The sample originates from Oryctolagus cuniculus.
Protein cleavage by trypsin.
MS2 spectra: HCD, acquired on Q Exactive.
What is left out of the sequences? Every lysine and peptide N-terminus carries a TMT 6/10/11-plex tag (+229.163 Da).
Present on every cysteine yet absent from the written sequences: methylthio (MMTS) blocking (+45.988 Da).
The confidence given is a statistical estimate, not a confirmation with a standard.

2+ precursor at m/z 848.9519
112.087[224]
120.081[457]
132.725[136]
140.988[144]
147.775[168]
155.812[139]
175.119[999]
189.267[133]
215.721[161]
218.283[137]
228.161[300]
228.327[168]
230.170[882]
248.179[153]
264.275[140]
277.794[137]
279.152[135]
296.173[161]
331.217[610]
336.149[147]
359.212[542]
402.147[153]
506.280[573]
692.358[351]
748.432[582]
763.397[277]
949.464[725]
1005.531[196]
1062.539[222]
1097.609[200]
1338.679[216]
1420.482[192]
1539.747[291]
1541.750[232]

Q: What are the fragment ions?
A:
112.087	imm(R-17)
120.081	imm(F)
175.119	y1
230.170	cleaved tag
331.217	a1
359.212	b1
506.280	b2
692.358	b3
748.432	y6
763.397	b4
949.464	b6
1005.531	y9
1062.539	b7
1338.679	y11

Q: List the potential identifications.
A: EFWAADIIFAER
Assignment confidence: firm

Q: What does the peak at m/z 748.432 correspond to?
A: You are looking at y6 at m/z 748.432, which corresponds to the last 6 residues (IIFAER), charge 1+.